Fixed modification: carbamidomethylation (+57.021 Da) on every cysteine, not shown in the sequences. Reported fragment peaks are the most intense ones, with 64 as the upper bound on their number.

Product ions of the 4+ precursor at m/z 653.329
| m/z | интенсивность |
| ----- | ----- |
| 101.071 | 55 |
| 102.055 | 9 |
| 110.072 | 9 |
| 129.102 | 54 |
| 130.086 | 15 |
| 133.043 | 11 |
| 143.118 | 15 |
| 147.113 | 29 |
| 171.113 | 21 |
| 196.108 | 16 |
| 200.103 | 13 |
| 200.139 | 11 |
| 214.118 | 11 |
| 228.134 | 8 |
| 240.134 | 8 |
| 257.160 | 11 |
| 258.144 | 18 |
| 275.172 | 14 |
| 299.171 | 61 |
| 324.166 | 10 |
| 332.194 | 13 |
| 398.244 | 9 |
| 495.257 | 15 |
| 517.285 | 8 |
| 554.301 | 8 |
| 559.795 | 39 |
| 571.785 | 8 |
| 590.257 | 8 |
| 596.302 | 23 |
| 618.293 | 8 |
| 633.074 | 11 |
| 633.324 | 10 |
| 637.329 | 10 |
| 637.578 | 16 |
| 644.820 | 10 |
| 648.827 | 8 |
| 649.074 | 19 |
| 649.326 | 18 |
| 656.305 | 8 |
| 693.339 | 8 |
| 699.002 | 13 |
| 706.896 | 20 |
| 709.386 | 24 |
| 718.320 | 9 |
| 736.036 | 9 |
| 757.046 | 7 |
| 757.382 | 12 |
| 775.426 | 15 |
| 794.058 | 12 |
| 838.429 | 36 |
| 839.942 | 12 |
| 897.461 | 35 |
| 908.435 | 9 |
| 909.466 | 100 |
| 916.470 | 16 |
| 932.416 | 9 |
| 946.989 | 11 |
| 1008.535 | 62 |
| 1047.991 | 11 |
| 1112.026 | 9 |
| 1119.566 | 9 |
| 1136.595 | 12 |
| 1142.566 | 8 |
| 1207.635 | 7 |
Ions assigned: Imm-Q 101.071, Imm-E 102.055, Imm-H 110.072, y1-H2O 129.102, y1-NH3 130.086, y1 147.113, b2-H2O 196.108, b2 214.118, y2-H2O 257.160, y2-NH3 258.144, y2 275.172, b3-H2O 324.166, y13+++ 517.285, b5 590.257, b16+++ 618.293, parent-CH4SO++++ 637.329, parent-CH4SO++++ iso1 637.578, parent-H2O++++ 648.827, parent-NH3++++ 649.074, parent-NH3++++ iso1 649.326, b18+++ 699.002, y12++ 706.896, b6 718.320, y19+++ 757.046, y19+++ iso1 757.382, y13++ 775.426, y14++ 839.942, y15++ 897.461, b8 932.416, y16++ 946.989, b18++ 1047.991, b19++ 1112.026
Possible sequences:
1) (+27.99)-GKQTM(+15.99)QVDEHARPQTTLEQLQK	50%
2) GK(+27.99)QTM(+15.99)QVDEHARPQTTLEQLQK	20%
Same sequence; the site is what is uncertain.
Precursor neutral mass: 2609.287 Da

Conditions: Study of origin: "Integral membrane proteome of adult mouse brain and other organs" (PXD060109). Derived from Mus musculus. The sample: genotype: wild type; material: heart; extract: integral membrane fraction (carbonate-extracted); time: adult. The digesting enzyme was trypsin.